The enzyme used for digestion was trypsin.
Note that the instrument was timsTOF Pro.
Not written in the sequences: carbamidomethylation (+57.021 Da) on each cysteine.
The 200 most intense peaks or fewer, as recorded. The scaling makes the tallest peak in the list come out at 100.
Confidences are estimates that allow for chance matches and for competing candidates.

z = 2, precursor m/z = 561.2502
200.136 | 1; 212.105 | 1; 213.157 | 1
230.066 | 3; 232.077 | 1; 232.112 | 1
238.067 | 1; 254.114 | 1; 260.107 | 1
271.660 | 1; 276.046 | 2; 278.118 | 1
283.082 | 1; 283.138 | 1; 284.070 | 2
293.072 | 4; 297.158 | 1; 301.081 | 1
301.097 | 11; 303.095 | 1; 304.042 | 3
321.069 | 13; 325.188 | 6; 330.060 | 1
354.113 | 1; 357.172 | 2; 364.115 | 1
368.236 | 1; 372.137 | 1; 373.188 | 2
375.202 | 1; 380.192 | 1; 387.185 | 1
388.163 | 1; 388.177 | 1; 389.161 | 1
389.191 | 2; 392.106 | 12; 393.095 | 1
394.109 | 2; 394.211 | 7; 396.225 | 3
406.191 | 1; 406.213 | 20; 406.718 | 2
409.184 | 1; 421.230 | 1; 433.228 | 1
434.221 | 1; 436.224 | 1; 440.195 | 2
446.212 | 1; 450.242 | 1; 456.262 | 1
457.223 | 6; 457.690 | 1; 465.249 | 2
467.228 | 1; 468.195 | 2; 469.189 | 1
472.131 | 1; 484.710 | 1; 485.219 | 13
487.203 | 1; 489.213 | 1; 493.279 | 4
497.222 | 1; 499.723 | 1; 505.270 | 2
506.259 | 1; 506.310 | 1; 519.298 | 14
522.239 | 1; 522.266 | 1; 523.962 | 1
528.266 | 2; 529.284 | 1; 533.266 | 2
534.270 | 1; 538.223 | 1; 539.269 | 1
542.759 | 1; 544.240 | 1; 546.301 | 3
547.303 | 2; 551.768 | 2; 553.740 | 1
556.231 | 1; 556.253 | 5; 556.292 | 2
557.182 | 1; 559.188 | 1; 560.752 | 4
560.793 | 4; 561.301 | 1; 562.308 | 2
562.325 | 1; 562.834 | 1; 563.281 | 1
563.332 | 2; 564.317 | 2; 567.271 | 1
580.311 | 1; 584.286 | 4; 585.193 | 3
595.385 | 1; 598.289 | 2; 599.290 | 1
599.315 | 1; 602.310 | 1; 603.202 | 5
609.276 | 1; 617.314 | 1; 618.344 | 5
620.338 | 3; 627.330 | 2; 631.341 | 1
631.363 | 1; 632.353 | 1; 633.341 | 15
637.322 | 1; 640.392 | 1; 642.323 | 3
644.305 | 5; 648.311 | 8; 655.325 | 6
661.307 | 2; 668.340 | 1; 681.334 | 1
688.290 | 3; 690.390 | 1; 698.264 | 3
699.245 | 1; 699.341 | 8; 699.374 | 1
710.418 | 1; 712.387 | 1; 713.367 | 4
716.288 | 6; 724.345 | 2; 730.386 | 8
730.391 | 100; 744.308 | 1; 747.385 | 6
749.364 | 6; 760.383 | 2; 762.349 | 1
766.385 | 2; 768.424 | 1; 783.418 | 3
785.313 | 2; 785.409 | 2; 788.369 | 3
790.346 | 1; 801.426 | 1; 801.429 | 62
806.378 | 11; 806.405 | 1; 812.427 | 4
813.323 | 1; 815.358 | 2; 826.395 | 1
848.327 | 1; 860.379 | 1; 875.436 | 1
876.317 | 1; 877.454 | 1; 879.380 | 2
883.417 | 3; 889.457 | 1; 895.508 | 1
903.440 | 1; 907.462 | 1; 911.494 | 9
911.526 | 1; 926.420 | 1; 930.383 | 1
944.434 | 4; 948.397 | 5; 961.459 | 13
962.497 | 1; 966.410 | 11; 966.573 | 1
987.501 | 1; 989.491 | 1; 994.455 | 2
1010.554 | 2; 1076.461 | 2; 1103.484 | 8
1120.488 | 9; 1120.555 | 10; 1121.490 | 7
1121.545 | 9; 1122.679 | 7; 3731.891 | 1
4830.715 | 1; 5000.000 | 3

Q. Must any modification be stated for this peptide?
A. No modifications to list.

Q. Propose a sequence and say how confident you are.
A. CCAPNLCVK
Certainty: secure, 99%

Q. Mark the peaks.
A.
* 212.105 = int(PN)
* 232.077 = int(CA)
* 232.112 = int(CV-CO)
* 260.107 = int(CV)
* 283.138 = int(APN)
* 293.072 = a2
* 321.069 = b2
* 325.188 = int(PNL)
* 364.115 = a3
* 373.188 = int(LCV)
* 388.163 = int(NLC)
* 389.191 = y3-NH3
* 392.106 = b3
* 396.225 = int(APNL)
* 406.213 = y3
* 485.219 = int(PNLC)
* 519.298 = y4
* 584.286 = int(PNLCV)
* 585.193 = b5-H2O
* 603.202 = b5
* 633.341 = y5
* 688.290 = a6
* 713.367 = y6-NH3
* 716.288 = b6
* 730.391 = y6
* 801.429 = y7
* 848.327 = a7
* 876.317 = b7
* 944.434 = y8-NH3
* 961.459 = y8
* 1121.490 = precursor

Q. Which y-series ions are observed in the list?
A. y3, y4, y5, y6, y7 and y8.